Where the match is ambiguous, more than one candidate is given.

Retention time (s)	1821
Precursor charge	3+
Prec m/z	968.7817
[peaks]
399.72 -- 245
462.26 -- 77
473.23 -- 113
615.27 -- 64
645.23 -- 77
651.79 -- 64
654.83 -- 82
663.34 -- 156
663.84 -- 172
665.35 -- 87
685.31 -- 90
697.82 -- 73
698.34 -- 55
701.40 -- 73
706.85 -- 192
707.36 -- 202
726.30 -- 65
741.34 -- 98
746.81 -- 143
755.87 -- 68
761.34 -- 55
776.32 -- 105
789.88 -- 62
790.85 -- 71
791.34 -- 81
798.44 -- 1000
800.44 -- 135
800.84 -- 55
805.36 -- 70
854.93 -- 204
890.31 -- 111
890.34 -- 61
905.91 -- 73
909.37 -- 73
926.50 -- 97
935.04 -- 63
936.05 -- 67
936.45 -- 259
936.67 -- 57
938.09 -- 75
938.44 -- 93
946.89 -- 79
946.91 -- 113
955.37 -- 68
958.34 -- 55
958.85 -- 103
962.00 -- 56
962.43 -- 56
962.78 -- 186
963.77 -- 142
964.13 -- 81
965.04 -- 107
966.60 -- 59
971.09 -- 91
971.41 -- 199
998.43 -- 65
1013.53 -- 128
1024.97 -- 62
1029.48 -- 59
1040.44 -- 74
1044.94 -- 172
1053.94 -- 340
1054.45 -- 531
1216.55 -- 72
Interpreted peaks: y4 (462.26), y7 (701.40), y8 (798.44), y8^2 (399.72), y9 (926.50), y10 (1013.53), y13^2 (663.34), y14^2 (706.85), y17^2 (854.93), y18^2 (938.44), y24^2 (1216.55), b4 (473.23), b6 (685.31), b10 (1029.48), b14^2 (746.81), b20^2 (1053.94), y13-17^2 (654.83), y14-17^2 (698.34), b14-98^2 (697.82), b15-98^2 (741.34), b16-98^2 (789.88), b20-18^2 (1044.94), precursor-18^3 (962.78), y13^2+i (663.84), y14^2+i (707.36), b20^2+i (1054.45)
Best hit: TKDQPDGSSLS[Phospho]PAQSPSQSQPPAASSLR
Assignment confidence: 0.85
Mods: phosphorylation on S11
Formula: C116H191N36O49P
Calculated monoisotopic mass: 2903.3298 Da
Explained intensity: 59%
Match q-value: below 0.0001
From protein: Myosin phosphatase Rho-interacting protein (MPRIP, Q6WCQ1)
Protein positions: 210-237

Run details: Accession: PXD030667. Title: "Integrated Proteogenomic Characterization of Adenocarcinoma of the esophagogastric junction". The material is from Homo sapiens. Protein digestion was performed with trypsin. Spectrometer: autoflex.